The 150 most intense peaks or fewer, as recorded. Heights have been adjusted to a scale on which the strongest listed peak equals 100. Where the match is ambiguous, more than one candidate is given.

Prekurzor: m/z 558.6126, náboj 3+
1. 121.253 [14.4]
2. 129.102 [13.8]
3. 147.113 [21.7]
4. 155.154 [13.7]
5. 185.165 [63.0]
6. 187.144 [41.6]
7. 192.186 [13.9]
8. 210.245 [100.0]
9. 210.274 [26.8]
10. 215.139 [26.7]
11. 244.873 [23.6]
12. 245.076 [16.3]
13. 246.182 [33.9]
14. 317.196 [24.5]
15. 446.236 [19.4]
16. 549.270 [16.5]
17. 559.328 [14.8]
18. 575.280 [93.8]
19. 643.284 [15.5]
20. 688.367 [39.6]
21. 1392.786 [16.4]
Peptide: GDITIEEDLIEEAAR
P(correct): 90%
Formula: C70H116N18O29 | Theoretical neutral mass: 1672.8156 Da | Mass error: +0.2 ppm | Explained intensity: 27% | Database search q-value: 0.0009 | Measured neutral mass: 1672.816 Da
Annotated peaks: 317.196: y3, 446.236: y4, 575.280: y5, 688.367: y6

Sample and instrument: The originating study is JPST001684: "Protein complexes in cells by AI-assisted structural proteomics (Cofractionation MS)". Source species: Bacillus subtilis subsp. subtilis str. 168. The sample: strain: 168. Protein cleavage by trypsin. The peptides were measured on Q Exactive.